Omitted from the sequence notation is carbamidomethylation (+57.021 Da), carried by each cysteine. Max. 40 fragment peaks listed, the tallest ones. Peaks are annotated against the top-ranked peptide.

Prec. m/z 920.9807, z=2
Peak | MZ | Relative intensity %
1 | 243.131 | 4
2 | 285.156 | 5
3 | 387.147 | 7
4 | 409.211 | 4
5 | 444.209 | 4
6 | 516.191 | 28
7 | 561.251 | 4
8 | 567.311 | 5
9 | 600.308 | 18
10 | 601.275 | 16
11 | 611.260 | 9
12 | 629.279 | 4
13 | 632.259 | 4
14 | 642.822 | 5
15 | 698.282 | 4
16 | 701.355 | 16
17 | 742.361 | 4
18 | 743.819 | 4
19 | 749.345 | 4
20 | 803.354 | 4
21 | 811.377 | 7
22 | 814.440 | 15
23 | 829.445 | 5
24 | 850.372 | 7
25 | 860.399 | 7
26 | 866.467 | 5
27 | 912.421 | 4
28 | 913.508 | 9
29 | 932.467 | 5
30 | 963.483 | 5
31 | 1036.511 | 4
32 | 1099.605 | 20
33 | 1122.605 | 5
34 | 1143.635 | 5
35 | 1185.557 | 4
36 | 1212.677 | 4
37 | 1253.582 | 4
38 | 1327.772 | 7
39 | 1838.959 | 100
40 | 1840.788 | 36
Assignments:
m/z 600.308: y5
m/z 701.355: y6
m/z 814.440: y7
m/z 913.508: y8
m/z 1099.605: y10
m/z 1212.677: y11
m/z 516.191: b5
m/z 629.279: b6
m/z 742.361: b7
m/z 611.260: b6-H2O
m/z 811.377: b8-H2O
m/z 1122.605: b11-H2O
m/z 387.147: internal-DDGV
Best match: EDDGVILSVVITPNQNK
Match confidence: fairly confident, 90%
Modifications: none
Calculated mass: 1839.9578 Da
Mass error: -6.0 ppm
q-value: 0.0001
From protein: Carotenoid-cleaving dioxygenase, mitochondrial (BCO2, A7E341)
Position in protein: 502-518
Species: Bos taurus
Precursor neutral mass: 1839.947 Da

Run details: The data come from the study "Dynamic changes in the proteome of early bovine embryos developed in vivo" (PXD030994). Organism: Bos taurus. Digestion enzyme: trypsin. Data acquired on timsTOF Pro.